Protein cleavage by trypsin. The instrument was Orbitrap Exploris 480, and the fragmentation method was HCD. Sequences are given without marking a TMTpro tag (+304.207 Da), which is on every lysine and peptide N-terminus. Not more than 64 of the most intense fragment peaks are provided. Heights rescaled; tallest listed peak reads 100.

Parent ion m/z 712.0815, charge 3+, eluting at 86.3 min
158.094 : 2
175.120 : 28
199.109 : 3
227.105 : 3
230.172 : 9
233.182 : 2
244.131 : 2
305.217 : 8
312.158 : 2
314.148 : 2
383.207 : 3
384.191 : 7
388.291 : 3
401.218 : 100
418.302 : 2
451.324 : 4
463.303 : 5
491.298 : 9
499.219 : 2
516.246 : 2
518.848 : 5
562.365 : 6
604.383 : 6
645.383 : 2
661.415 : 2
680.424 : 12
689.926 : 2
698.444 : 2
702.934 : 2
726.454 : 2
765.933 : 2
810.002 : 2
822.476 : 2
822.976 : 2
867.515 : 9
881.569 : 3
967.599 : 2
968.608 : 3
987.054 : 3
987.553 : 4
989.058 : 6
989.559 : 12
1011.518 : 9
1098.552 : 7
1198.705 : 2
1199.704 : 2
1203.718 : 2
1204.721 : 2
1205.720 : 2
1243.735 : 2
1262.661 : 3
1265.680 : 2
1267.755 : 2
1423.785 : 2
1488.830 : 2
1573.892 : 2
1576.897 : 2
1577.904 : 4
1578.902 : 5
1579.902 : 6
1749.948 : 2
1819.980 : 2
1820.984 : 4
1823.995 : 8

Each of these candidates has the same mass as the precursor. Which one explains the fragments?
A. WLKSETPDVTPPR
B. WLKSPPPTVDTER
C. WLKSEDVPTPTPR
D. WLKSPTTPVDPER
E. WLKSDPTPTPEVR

Answer: D, WLKSPTTPVDPER. Matches among the b and y ions: 9 for A, 9 for B, 9 for C, 14 for D and 9 for E.

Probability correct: 99%
Marked peaks:
158.09,y(1)-NH3
175.12,y(1)
199.11,int(PT)
227.11,int(PE)
305.22,whole tag
312.16,int(PVD)
383.21,y(3)-H2O
384.19,y(3)-NH3
401.22,y(3)
463.30,a(1)
491.30,b(1)
499.22,y(4)-NH3
516.25,y(4)
518.85,b(3)(2+)
562.37,b(4)(2+)
604.38,b(2)
661.42,b(6)(2+)
702.93,b(7)-H2O(2+)
765.93,y(11)(2+)
810.00,b(9)(2+)
822.48,y(12)(2+)
822.98,y(12)(2+)+i
867.52,b(10)(2+)
1011.52,y(9)
1098.55,y(10)